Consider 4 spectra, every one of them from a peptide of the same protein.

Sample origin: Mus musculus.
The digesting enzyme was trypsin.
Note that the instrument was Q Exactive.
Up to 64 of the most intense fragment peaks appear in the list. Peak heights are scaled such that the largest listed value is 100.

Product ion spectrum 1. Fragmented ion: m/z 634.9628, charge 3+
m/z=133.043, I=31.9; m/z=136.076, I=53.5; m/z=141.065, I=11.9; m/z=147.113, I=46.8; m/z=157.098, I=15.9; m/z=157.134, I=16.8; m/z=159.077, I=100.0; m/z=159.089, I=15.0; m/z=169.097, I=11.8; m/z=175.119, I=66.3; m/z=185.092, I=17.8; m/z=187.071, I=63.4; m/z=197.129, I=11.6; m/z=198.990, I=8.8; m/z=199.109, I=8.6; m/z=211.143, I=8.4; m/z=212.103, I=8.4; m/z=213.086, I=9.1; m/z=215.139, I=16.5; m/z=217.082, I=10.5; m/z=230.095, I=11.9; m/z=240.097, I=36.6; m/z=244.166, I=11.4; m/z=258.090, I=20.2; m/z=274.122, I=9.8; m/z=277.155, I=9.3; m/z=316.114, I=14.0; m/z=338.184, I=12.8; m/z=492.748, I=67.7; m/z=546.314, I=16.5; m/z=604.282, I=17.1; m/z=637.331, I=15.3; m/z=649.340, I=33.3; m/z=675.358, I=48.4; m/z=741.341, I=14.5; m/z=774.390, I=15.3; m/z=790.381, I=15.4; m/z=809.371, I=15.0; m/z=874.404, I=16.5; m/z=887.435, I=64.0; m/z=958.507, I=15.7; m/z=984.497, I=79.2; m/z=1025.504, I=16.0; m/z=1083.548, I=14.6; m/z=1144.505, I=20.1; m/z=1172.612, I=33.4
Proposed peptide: DAESDKLC[+57.0215]PPDEGWKR [very strong]
Peak labels: 159.077 [a2+] | 984.497 [y8+] | 492.748 [y8++] | 175.119 [y1+] | 887.435 [y7+] | 187.071 [b2+] | 675.358 [y5+] | 133.043 [immonium C(cam)] | 258.090 [int. C[+57.0215]P] | 1144.505 [y9+] | 185.092 [int. PD-CO] | 546.314 [y4+] | 790.381 [y6+] | 741.341 [b7-H2O+] | 316.114 [b3+] | 338.184 [y5++] | 230.095 [int. C[+57.0215]P-CO] | 217.082 [int. ES] | 274.122 [int. LC[+57.0215]] | 213.086 [int. PD]

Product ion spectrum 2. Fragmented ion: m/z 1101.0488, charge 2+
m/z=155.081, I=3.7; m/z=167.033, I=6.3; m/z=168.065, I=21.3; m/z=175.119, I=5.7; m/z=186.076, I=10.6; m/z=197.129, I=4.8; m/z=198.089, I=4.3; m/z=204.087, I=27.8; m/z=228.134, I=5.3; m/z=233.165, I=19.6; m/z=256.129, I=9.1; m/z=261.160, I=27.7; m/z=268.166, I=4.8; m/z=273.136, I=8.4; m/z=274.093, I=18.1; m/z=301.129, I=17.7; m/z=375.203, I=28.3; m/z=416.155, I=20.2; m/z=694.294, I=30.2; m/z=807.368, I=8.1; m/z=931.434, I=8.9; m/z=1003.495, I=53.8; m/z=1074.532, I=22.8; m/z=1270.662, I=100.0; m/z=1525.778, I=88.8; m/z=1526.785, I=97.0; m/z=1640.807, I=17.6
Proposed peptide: FLNWDPGTPVAPVIGGSSC[+57.0215]AR [very strong]
Peak labels: 1270.662 [y13+] | 1526.785 [y16+ isotope] | 1525.778 [y16+] | 1003.495 [y10+] | 694.294 [y7+] | 375.203 [b3+] | 261.160 [b2+] | 1074.532 [y11+] | 416.155 [int. NWD] | 233.165 [a2+] | 301.129 [int. NW] | 1640.807 [y17+] | 256.129 [int. PGT] | 931.434 [b8+] | 273.136 [int. NW-CO] | 175.119 [y1+] | 228.134 [int. LN] | 268.166 [int. PVA] | 197.129 [int. PV] | 155.081 [int. PG]

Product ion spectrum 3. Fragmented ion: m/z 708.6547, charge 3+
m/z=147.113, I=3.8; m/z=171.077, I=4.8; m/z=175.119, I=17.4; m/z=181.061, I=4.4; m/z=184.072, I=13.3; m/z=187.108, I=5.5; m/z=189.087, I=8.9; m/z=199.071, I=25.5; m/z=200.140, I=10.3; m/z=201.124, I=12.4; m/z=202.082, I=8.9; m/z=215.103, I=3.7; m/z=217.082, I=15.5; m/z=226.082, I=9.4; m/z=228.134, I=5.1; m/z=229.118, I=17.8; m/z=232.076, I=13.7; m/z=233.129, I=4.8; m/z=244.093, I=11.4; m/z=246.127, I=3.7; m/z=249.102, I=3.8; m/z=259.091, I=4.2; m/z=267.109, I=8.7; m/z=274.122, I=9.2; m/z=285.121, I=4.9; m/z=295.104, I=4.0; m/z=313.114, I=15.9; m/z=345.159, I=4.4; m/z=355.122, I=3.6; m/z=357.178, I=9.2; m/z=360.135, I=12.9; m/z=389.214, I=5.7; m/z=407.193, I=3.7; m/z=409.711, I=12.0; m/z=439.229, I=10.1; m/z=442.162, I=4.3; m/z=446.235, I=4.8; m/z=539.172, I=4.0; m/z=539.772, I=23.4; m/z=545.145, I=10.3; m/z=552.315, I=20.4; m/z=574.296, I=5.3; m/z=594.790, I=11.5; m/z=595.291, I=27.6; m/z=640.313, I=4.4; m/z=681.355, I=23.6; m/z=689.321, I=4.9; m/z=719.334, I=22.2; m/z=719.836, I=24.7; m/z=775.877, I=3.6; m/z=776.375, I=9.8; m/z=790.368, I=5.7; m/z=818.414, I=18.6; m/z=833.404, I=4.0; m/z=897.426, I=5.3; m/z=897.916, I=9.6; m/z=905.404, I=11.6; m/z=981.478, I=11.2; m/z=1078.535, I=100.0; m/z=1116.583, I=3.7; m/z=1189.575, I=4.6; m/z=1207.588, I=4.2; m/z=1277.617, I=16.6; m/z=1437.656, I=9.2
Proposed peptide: GGSEENLC[+57.0215]AQPYHEIYTR [very strong]
Peak labels: 1078.535 [y8+] | 595.291 [y9-NH3++] | 199.071 [int. SE-H2O] | 719.836 [y11++ isotope] | 681.355 [y5+] | 539.772 [y8++] | 719.334 [y11++] | 552.315 [y4+] | 818.414 [y6+] | 175.119 [y1+] | 1277.617 [y10+] | 313.114 [b4-H2O+] | 217.082 [int. SE] | 232.076 [int. C[+57.0215]A] | 184.072 [b3-H2O+] | 360.135 [int. C[+57.0215]AQ] | 409.711 [y6++] | 594.790 [y9-H2O++] | 244.093 [int. EN] | 981.478 [y7+] | 200.140 [int. NL-CO] | 439.229 [y3+] | 226.082 [int. EN-H2O] | 357.178 [int. ENL] | 274.122 [int. LC[+57.0215]] | 1437.656 [y11+] | 202.082 [b3+] | 189.087 [int. SE-CO] | 267.109 [int. HE] | 897.426 [y14++] | 228.134 [int. NL] | 1189.575 [y9-NH3+] | 345.159 [int. LC[+57.0215]A] | 640.313 [int. PYHEI] | 442.162 [b5-H2O+] | 259.091 [int. EE] | 246.127 [int. LC[+57.0215]-CO] | 775.877 [y12++]

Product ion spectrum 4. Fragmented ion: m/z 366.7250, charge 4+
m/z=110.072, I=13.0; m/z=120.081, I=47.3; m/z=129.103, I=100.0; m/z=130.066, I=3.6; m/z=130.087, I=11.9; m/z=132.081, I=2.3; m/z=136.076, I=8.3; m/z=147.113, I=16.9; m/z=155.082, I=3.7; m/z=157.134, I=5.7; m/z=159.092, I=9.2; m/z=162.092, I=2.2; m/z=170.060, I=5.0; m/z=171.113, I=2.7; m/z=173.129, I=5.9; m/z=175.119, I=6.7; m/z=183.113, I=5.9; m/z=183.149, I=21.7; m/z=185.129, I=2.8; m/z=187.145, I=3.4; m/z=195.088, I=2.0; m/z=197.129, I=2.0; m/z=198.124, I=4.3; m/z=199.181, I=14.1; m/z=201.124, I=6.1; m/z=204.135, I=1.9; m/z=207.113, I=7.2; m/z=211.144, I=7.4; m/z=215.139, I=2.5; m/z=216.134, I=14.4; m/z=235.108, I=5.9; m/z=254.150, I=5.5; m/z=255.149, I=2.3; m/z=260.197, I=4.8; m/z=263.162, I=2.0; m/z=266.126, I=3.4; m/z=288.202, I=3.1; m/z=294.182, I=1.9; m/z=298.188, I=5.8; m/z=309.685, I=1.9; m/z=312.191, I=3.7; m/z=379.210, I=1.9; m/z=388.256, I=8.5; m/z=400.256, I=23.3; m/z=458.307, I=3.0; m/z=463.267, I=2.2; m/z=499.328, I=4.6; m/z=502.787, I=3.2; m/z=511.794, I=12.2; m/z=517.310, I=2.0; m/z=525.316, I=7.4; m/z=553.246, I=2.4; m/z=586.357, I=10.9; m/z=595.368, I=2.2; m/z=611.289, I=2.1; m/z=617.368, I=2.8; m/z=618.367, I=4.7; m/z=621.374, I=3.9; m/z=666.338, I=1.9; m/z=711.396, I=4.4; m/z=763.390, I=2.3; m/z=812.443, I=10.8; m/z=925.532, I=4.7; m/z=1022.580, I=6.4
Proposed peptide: IISKPLTWHGALK [very strong]
Peak labels: 129.103 [y1-H2O+] | 147.113 [y1+] | 199.181 [a2+] | 110.072 [immonium H] | 511.794 [y9++] | 130.087 [y1-NH3+] | 812.443 [y7+] | 159.092 [immonium W] | 388.256 [y4+] | 525.316 [y5+] | 1022.580 [y9+] | 260.197 [y2+] | 925.532 [y8+] | 711.396 [y6+] | 312.191 [int. PLT] | 266.126 [int. HGA] | 502.787 [y9-H2O++] | 463.267 [y8++] | 263.162 [y5++] | 294.182 [int. PLT-H2O] | 379.210 [int. HGAL]

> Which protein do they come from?
Lymphocyte antigen 75 (Ly75, Q60767).